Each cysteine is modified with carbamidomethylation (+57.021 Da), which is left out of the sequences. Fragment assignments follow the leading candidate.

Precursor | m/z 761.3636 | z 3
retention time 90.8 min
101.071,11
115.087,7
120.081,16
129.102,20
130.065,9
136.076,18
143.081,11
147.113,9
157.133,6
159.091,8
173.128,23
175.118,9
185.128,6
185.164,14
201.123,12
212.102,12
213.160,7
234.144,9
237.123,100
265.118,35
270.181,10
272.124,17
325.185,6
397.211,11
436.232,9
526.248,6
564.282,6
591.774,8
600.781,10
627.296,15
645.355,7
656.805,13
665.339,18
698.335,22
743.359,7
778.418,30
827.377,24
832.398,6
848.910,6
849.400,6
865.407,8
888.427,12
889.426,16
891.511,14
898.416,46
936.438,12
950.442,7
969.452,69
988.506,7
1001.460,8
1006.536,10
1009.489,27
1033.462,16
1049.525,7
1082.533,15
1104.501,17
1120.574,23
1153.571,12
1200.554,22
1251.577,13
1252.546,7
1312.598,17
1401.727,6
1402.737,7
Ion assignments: {"147.113": "y_1", "234.144": "y_2", "397.211": "y_3", "526.248": "y_4", "627.296": "y_5", "698.335": "y_6", "827.377": "y_7", "898.416": "y_8", "969.452": "y_9", "1082.533": "y_10", "1153.571": "y_11", "743.359": "y_14 2+", "1009.489": "y_19 2+", "265.118": "b_2", "1001.460": "b_9", "1200.554": "b_11", "600.781": "b_11 2+", "129.102": "y_1-H2O", "950.442": "y_18-NH3 2+", "591.774": "b_11-H2O 2+", "237.123": "a_2", "157.133": "int(AI-CO)", "185.128": "int(AI)", "101.071": "Q immonium", "120.081": "F immonium", "136.076": "Y immonium"}
Proposed peptide: TYTDTSKGFQAIAAEATEYSK
Posterior probability: 60%
Competing matches: TYSDTTKGFQAIAAEATEYSK (prob. 35%)
Observed mass: 2281.069 Da
Looks chimeric with: AAEMNDILTQGGFR (2+, m/z 761.87): b_2 143.081, y_1 175.118, b_3 272.124, y_4 436.232, y_6 665.339, y_7 778.418, y_9 1006.536, y_10 1120.574

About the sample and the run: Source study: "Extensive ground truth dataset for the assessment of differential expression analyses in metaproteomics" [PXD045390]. Cleaved with trypsin. Note that the data were acquired on Orbitrap Exploris 480 with HCD fragmentation.